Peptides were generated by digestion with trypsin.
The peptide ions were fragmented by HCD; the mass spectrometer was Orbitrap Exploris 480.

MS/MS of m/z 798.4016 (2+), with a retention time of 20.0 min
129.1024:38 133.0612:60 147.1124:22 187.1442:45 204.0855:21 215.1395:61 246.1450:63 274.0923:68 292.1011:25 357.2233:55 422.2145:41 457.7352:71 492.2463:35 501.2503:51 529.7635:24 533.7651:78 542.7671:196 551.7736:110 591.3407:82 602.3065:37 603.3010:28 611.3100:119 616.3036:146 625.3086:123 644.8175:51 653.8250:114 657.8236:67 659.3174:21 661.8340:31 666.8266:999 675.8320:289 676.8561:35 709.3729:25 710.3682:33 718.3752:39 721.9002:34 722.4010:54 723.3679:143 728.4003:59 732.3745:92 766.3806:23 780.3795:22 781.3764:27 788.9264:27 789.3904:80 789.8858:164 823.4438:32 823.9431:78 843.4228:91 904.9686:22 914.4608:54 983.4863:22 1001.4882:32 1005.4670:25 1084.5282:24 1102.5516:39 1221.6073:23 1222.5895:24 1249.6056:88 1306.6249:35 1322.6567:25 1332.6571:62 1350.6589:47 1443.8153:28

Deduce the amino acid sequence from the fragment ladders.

Neutral precursor mass: 1594.789 Da, from m/z 798.4016 at charge 2+.

y series | from C-terminus | start H2O + H+ (19.018):
y1 133.0612: +114.0434 = N
y2 246.1450: +113.0838 = L/I
y(n) 1005.4670: +759.3220 = a gap, not read here
Interval from the last y ion to the full peptide (MH+): 590.33 = a gap, not read here

Beginning at a proton (1.007), read the b ions from the N-terminus:
b(n) 357.2233: +356.2160 = a gap, not read here
b(n) 591.3407: +234.1174 = perhaps A + Y, or F + S, or H + P (order unknown)
b(n) 728.4003: +137.0596 = H
b(n) 843.4228: +115.0225 = D
b(n) 914.4608: +71.0380 = A
b(n) 1001.4882: +87.0274 = S
b(n) 1102.5516: +101.0634 = T
b(n) 1249.6056: +147.0540 = F
b(n) 1350.6589: +101.0533 = T
Between the last b ion and the whole peptide (MH+ - H2O): 227.13 = perhaps A + R, or L/I + N, or Q + V (order unknown)

From these steps alone: <gap 356.2160><gap 234.1174>HDASTFTLN. L is written for L/I.

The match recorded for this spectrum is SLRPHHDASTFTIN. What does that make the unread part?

Gap 356.2160 -> SLR (356.217)
Gap 234.1174 -> PH (234.112)
Whole peptide: calculated 1594.785 Da, measured 1594.789.

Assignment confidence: 99%
Peak identities: 666.83 [b12-18^2]; 675.83 [b12^2]; 542.77 [b10-18^2]; 789.89 [parent-17^2]; 616.30 [b11-18^2]; 723.37 [b13-18^2]; 625.31 [b11^2]; 551.77 [b10^2]; 732.37 [b13^2]; 843.42 [b7]; 1249.61 [b11]; 591.34 [b5]; 789.39 [parent-18^2]; 457.74 [b8^2]; 246.15 [y2]; 1332.66 [b12-18]; 215.14 [TI internal]; 133.06 [y1]; 728.40 [b6]; 357.22 [b3]; 914.46 [b8]; 501.25 [b9^2]; 1350.66 [b12]; 187.14 [TI-28 internal]; 422.21 [b7^2]; 1102.55 [b10]; 492.25 [b9-18^2]; 1001.49 [b9]; 1005.47 [y9]; 1322.66 [a12]; 1084.53 [b10-18]; 1221.61 [a11]; 983.49 [b9-18]